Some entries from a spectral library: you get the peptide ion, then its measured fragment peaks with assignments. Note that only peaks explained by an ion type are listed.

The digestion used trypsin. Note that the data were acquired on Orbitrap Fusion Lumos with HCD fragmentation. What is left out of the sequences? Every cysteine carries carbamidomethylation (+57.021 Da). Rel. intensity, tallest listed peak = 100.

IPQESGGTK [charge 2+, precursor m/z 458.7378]
402.196;100(y8^2+) 706.332;39(y7) 578.275;35(y6) 803.385;32(y8) 689.308;25(y7-NH3)
393.684;20(y8-NH3^2+) 449.233;19(y5) 226.117;16(int. PQ) 688.322;9(y7-H2O) 560.265;8(y6-H2O)
362.201;6(y4) 355.159;6(int. PQE) 147.112;6(y1) 393.191;5(y8-H2O^2+) 198.122;5(int. PQ-CO)
129.101;5(y1-H2O) 183.148;5(a2) 344.665;4(y7-H2O^2+) 130.085;3(y1-NH3) 248.159;3(y2)
785.374;3(y8-H2O) 211.143;3(b2) 305.180;2(y3) 353.670;2(y7^2+) 442.191;2(int. PQES)
258.107;1(int. QE) 556.234;1(int. PQESGG) 431.223;1(y5-H2O) 230.149;1(y2-H2O)
Match probability: 99%

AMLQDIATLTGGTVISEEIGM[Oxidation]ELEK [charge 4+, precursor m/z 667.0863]
722.335;100(y6) 1180.533;54(y10) 835.418;44(y7) 658.338;33(y6-CH4SO) 964.461;28(y8)
672.335;23(b6) 1293.615;21(y11) 175.089;20(a2) 1116.535;20(y10-CH4SO) 203.084;17(b2)
357.175;17(int. LQD) 826.408;17(b8-H2O) 844.419;15(b8) 559.251;13(b5) 1093.502;13(y9)
771.420;13(y7-CH4SO) 743.374;12(b7) 215.138;11(int. TL) 665.313;11(y5) 1229.613;10(y11-CH4SO)
217.081;10(int. SE) 518.278;9(y4) 346.122;9(int. SEE) 315.165;8(int. GGTV) 276.154;8(y2)
187.143;8(int. TL-CO) 939.490;7(b9-H2O) 389.238;7(y3) 243.133;7(int. EI) 258.143;7(y2-H2O)
900.462;7(y8-CH4SO) 459.206;6(int. ISEE) 946.450;6(y8-H2O) 242.148;6(int. LQ) 1255.639;6(b13-H2O)
447.187;6(int. EIGM[Oxidation]) 1029.503;6(y9-CH4SO) 201.122;6(int. TV) 259.091;5(int. EE) 317.144;5(int. TGGT)
1162.529;5(y10-H2O) 300.153;5(int. DIA) 418.213;5(y7^2+) 189.086;5(int. SE-CO) 654.324;5(b6-H2O)
Match probability: 99%

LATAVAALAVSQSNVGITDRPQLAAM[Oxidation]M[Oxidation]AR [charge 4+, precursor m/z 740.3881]
781.888;100(y14^2+) 749.890;71(y14-CH4SO^2+) 931.961;31(y17^2+) 1039.503;26(y19^2+) 899.960;24(y17-CH4SO^2+)
696.836;24(y12^2+) 1007.505;21(y19-CH4SO^2+) 598.353;19(b7) 888.443;18(y16^2+) 831.422;18(y15^2+)
856.445;14(y16-CH4SO^2+) 782.472;14(b9) 764.463;13(b9-H2O) 1031.493;13(y19-NH3^2+ M+1) 799.423;12(y15-CH4SO^2+)
664.838;12(y12-CH4SO^2+) 711.436;12(b8) 580.343;12(b7-H2O) 753.378;11(y13^2+) 339.201;11(b4-H2O)
693.427;11(b8-H2O) 995.987;10(y18^2+) 185.128;9(b2) 256.164;9(int. AAL) 527.317;9(b6)
509.306;9(b6-H2O) 1030.992;9(y19-NH3^2+) 963.988;9(y18-CH4SO^2+) 1089.037;8(y20^2+) 357.212;7(b4)
216.097;7(int. SQ) 327.201;7(int. AALA) 588.800;7(y10^2+) 721.379;7(y13-CH4SO^2+) 157.133;6(a2)
268.164;6(b3-H2O) 343.196;6(int. ATAV) 1057.038;6(y20-CH4SO^2+) 456.280;6(b5) 987.475;5(y18-NH3^2+)
286.175;5(b3) 556.802;5(y10-CH4SO^2+) 1030.499;5(y19-H2O^2+) 881.541;5(b10) 438.269;4(b5-H2O)
Match probability: 99%

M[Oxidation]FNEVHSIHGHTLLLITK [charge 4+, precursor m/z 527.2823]
248.159;100(y2) 587.411;70(y5) 511.534;53(precursor-CH4SO^4+ M+1) 511.284;52(precursor-CH4SO^4+) 801.542;46(y7)
474.327;44(y4) 361.243;43(y3) 666.901;41(y12^2+) 267.115;40(a2) 735.431;35(y13^2+)
573.266;30(b5-CH4SO) 566.844;30(y10^2+) 700.495;30(y6) 474.197;24(b4-CH4SO) 230.149;20(y2-H2O)
490.623;19(y13^3+) 995.621;17(y9) 215.138;17(int. TL) 227.174;17(int. LL) 604.674;17(y16^3+)
187.143;16(int. TL-CO) 328.222;15(int. TLL) 538.195;14(b4) 244.092;14(int. NE) 760.358;14(b13^2+)
469.804;13(y8^2+) 345.155;13(b3-CH4SO) 199.179;13(int. LL-CO) 653.292;13(b11^2+) 816.900;13(b14^2+)
657.896;13(y12-H2O^2+) 390.176;12(b10^3+)
Match probability: 99%